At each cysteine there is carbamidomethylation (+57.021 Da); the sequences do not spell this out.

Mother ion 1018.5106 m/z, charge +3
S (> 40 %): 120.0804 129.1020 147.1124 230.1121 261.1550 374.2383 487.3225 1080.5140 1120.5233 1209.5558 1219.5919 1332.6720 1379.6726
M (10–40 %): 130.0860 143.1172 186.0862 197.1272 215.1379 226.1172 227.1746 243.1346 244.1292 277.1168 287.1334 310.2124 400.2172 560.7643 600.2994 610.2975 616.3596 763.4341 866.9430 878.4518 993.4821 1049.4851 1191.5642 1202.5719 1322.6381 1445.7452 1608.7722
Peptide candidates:
1. KDDLQTNSFAVLLTQGLESN(deam)DFEILNK	near certain, 99%
Formula: C134H213N33O48 | Calculated mass: 3052.5241 Da | Error: -4.6 ppm | Explained intensity: 95%
Identified fragments:
imm. F: 120.0804
y1-H2O: 129.1020
y1-NH3: 130.0860
y1: 147.1124
int(QG): 186.0862
int(LT-H2O): 197.1272
int(LT): 215.1379
b2-H2O: 226.1172
int(LL): 227.1746
int(QT): 230.1121
int(LE): 243.1346
b2: 244.1292
y2: 261.1550
int(FE): 277.1168
int(TQG): 287.1334
y3: 374.2383
int(LTQG): 400.2172
y4: 487.3225
b10^2: 560.7643
b5: 600.2994
b11^2: 610.2975
y5: 616.3596
y6: 763.4341
y7: 878.4518
y8: 993.4821
b9: 1049.4851
y9: 1080.5140
b10: 1120.5233
b11-NH3: 1202.5719
y10: 1209.5558
b11: 1219.5919
y11: 1322.6381
b12: 1332.6720
y12: 1379.6726
b13: 1445.7452
y14: 1608.7722

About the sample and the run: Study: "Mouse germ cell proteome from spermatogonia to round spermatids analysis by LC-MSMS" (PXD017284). The sample derives from Mus musculus. Sample conditions: material: male germ cells; fraction: fraction 2. Protein digestion was performed with trypsin. Instrument: Q Exactive HF, HCD.